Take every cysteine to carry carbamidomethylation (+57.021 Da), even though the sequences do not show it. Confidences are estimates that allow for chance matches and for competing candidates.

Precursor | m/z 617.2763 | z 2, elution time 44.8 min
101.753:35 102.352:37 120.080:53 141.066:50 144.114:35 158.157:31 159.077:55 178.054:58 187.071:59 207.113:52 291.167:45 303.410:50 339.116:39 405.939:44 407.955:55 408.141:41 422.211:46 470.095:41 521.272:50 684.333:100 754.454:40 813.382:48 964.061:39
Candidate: ADSFEYVMSGK
Confidence: 99%
Mods: none
Monoisotopic mass: 1232.5383 Da
Precursor error: -0.2 ppm
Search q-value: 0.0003
Measured neutral mass: 1232.538 Da
Order not shown by the fragments: A1-D2, S3-F4, S9-K11
Fragment matches:
y3 291.17
y4 422.21
y5 521.27
y6 684.33
y7 813.38
b2 187.07
a2 159.08
F immonium 120.08

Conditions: Proteolysis: trypsin. Acquired on Q Exactive with HCD.